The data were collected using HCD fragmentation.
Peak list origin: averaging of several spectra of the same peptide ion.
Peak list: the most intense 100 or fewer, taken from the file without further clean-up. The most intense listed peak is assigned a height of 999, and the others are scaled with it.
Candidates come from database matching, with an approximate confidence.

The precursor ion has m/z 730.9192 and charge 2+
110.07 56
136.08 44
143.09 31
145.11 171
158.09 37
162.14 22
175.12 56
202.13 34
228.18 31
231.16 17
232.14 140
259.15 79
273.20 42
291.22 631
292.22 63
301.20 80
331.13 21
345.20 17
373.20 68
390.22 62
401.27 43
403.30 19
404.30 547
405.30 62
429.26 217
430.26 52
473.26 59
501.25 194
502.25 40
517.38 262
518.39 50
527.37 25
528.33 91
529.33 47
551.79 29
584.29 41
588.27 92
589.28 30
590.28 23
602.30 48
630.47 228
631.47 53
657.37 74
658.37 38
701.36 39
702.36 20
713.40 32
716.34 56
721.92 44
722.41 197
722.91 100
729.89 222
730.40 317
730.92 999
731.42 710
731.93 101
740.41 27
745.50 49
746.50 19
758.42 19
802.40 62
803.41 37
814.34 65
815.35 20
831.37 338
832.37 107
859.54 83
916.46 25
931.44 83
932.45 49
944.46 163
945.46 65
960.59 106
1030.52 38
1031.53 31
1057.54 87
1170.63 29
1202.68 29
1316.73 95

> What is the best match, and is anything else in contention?
(itraq4)-NNQTNDIIIK(itraq4)
Chance of being right: 0.99

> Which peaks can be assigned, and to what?
145.11 whole tag
231.16 a1
259.15 b1
273.20 y1-H2O
291.22 y1
292.22 y1 iso1
331.13 int TND
345.20 a2
373.20 b2
404.30 y2
405.30 y2 iso1
473.26 a3
501.25 b3
502.25 b3 iso1
517.38 y3
518.39 y3 iso1
584.29 b4-H2O
602.30 b4
630.47 y4
631.47 y4 iso1
716.34 b5
721.92 p-H2O²⁺
722.41 p-NH3²⁺
722.91 p-NH3²⁺ iso1
730.92 p²⁺
731.42 p²⁺ iso1
731.93 p²⁺ iso2
745.50 y5
746.50 y5 iso1
814.34 b6-NH3
815.35 b6-NH3 iso1
831.37 b6
832.37 b6 iso1
859.54 y6
916.46 a7
944.46 b7
945.46 b7 iso1
960.59 y7
1057.54 b8
1170.63 b9
1202.68 y9

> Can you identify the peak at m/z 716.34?
m/z 716.34 = b5; the first 5 residues (NNQTN), charge 1+.

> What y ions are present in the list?
y1, y2, y3, y4, y5, y6, y7 and y9.